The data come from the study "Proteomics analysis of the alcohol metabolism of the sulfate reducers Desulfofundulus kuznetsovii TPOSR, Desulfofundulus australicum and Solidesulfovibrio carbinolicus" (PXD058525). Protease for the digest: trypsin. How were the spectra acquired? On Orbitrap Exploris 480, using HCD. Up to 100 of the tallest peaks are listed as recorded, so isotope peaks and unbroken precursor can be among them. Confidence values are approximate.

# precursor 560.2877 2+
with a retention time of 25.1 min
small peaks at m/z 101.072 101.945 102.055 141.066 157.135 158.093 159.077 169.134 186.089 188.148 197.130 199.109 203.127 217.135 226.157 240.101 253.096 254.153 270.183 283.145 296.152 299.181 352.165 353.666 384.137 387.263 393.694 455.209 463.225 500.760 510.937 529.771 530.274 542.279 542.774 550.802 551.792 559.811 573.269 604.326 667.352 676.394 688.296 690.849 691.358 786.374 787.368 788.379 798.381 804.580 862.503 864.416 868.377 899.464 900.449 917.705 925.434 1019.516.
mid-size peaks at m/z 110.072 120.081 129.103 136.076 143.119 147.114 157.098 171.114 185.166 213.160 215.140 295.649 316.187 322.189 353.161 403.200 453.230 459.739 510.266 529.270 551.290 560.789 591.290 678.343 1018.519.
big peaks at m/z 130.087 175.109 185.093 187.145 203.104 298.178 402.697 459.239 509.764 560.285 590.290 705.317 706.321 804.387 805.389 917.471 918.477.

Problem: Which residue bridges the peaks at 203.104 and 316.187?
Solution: Here the gap is 113.083, a match for leucine or isoleucine (L/I) with its residue mass of 113.084.

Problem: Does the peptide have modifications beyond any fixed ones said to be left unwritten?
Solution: No modification to report.

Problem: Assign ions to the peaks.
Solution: [(322.189, "y2 +FR"), (453.230, "y3 +M"), (590.290, "y4 +H"), (295.649, "y4²⁺"), (705.317, "y5 +D"), (353.161, "y5²⁺"), (804.387, "y6 +V"), (402.697, "y6²⁺"), (917.471, "y7 +L"), (459.239, "y7²⁺"), (1018.519, "y8 +T"), (509.764, "y8²⁺"), (203.104, "b2 +TT"), (316.187, "b3 +L"), (798.381, "b7"), (158.093, "y1-NH3"), (573.269, "y4-NH3"), (688.296, "y5-NH3"), (786.374, "y6-H2O"), (393.694, "y6-H2O²⁺"), (899.464, "y7-H2O"), (900.449, "y7-NH3"), (500.760, "y8-H2O²⁺"), (185.093, "b2-H2O"), (298.178, "b3-H2O"), (175.109, "a2"), (560.285, "p²⁺"), (185.166, "internal LV-CO"), (187.145, "internal TL-CO"), (197.130, "internal TL-H2O"), (213.160, "internal LV"), (215.140, "internal TL"), (253.096, "internal DH"), (352.165, "internal VDH"), (384.137, "internal DHM"), (110.072, "imm(H)"), (120.081, "imm(F)"), (188.148, "internal TL-CO iso1"), (296.152, "y4²⁺ iso1"), (299.181, "b3-H2O iso1"), (353.666, "y5²⁺ iso1"), (403.200, "y6²⁺ iso1"), (459.739, "y7²⁺ iso1"), (510.266, "y8²⁺ iso1"), (560.789, "p²⁺ iso1"), (591.290, "y4 iso1"), (706.321, "y5 iso1"), (805.389, "y6 iso1"), (918.477, "y7 iso1"), (1019.516, "y8 iso1")]

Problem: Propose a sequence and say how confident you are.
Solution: TTLVDHMFR, probability 99%

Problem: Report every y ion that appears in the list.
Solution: y2, y3, y4, y5, y6, y7 and y8.

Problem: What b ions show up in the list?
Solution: b2, b3 and b7.

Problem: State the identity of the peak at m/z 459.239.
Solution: The peak at m/z 459.239 is the ion y7²⁺, which here means the last 7 residues (LVDHMFR), charge 2+.